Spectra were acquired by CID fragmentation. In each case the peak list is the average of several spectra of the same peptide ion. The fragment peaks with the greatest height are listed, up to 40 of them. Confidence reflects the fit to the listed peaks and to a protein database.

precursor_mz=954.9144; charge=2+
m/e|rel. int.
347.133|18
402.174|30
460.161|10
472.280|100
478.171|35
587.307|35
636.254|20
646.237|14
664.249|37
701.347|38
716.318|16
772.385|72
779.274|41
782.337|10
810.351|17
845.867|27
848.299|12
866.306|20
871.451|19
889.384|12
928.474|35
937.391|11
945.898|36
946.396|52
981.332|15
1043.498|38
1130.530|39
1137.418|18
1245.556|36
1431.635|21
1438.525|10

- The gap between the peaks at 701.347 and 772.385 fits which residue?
  The difference is 71.038, which corresponds to alanine (A), residue mass 71.037.

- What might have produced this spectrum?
  MSAGMWDSN[Deamidated]GVANDPSLR, 0.99

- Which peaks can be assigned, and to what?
  b4 (347.133), b5-18 (460.161), y4 (472.280), b5 (478.171), y5 (587.307), a6 (636.254), b6-18 (646.237), b6 (664.249), y6 (701.347), y13^2 (716.318), y7 (772.385), b7 (779.274), y15^2 (810.351), y16^2 (845.867), b8-18 (848.299), b8 (866.306), y8 (871.451), y17^2 (889.384), y9 (928.474), precursor-18^2 (945.898), precursor-17^2 (946.396), b9 (981.332), y10 (1043.498), y11 (1130.530), b11 (1137.418), y12 (1245.556), y13 (1431.635)

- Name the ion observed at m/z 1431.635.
  The m/z 1431.635 peak is y13, meaning the last 13 residues (WDSNGVANDPSLR), charge 1+.

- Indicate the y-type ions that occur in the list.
  y4, y5, y6, y7, y8, y9, y10, y11, y12, y13, y15, y16 and y17.